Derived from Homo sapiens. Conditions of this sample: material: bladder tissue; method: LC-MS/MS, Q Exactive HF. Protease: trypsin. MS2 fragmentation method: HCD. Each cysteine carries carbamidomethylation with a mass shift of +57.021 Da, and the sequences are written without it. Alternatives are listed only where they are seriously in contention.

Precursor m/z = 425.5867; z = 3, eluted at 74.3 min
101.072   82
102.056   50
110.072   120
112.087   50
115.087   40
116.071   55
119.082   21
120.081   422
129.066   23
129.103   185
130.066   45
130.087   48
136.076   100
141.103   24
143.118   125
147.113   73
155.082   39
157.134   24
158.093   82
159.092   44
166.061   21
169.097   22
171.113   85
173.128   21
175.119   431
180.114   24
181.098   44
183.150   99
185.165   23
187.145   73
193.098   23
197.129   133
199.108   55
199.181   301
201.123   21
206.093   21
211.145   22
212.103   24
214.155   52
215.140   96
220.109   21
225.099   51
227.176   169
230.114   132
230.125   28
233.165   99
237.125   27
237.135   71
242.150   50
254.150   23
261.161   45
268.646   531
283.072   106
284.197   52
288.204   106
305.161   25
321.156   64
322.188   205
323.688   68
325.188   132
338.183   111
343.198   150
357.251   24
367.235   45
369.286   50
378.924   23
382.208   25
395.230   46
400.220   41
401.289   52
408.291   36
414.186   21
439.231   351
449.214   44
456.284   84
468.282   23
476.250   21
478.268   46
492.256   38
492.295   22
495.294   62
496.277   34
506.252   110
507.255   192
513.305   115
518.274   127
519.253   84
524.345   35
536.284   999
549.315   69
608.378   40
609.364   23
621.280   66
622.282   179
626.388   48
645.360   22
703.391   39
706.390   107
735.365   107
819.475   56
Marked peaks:
Imm-Q	101.072
Imm-R-NH3	112.087
Imm-Y	136.076
int LG-CO	143.118
y(1)-NH3	158.093
int LG	171.113
y(1)	175.119
int PT-H2O	181.098
int LP-CO	183.150
a(2)	187.145
b(2)-H2O	197.129
int PT	199.108
int LL-CO	199.181
int LP	211.145
int TQ-H2O	212.103
int QL-CO	214.155
b(2)	215.140
int LL	227.176
int TQ	230.114
int QL	242.150
y(4)++	268.646
int LLG	284.197
y(2)-NH3	321.156
y(5)++	325.188
y(2)	338.183
b(3)	343.198
y(3)	439.231
b(4)	456.284
y(4)-H2O	518.274
y(4)-NH3	519.253
y(4)	536.284
b(6)-H2O	608.378
b(6)-NH3	609.364
b(6)	626.388
y(6)	706.390
y(7)	819.475
Best hit: ITQLLGLPTYR (confidence 0.99)
PTMs: none
Elemental formula: C59H99N15O16
Calculated mass: 1273.7394 Da
From protein: Tubulin-specific chaperone D (TBCD, Q9BTW9)
Protein's organism: Homo sapiens
Measured neutral mass: 1273.738 Da
Order taken from the database: I1-T2